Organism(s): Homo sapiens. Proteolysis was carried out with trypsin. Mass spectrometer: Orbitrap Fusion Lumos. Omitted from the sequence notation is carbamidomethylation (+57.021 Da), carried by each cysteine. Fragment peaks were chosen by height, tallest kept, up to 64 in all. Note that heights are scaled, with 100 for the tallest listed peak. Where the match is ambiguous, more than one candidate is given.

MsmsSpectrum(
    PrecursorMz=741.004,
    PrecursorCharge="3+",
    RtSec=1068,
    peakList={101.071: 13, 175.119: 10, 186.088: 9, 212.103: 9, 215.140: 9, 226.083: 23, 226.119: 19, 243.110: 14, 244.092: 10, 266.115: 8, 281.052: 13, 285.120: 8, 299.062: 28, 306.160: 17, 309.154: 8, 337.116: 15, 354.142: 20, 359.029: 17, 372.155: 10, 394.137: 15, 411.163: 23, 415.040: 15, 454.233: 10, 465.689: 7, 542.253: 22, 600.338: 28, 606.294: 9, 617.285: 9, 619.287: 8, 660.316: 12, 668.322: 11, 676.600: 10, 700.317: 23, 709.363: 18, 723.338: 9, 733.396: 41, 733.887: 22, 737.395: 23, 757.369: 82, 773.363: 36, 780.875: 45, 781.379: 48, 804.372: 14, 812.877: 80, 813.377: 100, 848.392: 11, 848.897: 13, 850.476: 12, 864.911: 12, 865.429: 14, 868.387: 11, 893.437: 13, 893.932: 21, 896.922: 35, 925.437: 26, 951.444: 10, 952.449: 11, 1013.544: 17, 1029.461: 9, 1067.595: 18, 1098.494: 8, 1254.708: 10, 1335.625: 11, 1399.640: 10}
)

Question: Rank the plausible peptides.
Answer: ENQGPAPQGMIM(ox)GHPPQEMR
Conf.: 98%

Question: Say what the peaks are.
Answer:
imm(Q) 101.071
y1+ 175.119
b2-H2O+ 226.083
GPA internal 226.119
b2+ 244.092
y2+ 306.160
b3-H2O+ 354.142
b3+ 372.155
b4-H2O+ 411.163
y10++ 606.294
y5+ 660.316
y12-CH4SO++ 668.322
y12++ 700.317
y6+ 757.369
y14-CH4SO++ 780.875
y14-CH4SO++ isotope 781.379
b8-H2O+ 804.372
y14++ 812.877
y14++ isotope 813.377
y15++ 848.392
y15++ isotope 848.897
y17-CH4SO++ 893.437
y17-CH4SO++ isotope 893.932
y16++ 896.922
y17++ 925.437
y8+ 951.444
y8+ isotope 952.449
y9+ 1098.494
y12+ 1399.640

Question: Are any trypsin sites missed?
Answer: Zero.

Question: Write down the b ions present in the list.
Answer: b2 and b3.

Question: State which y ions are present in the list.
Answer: y1, y2, y5, y6, y8, y9, y10, y12, y14, y15, y16 and y17.

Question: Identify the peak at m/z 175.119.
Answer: Ion: y1+. m/z: 175.119. Corresponds to the last residue (R), charge 1+.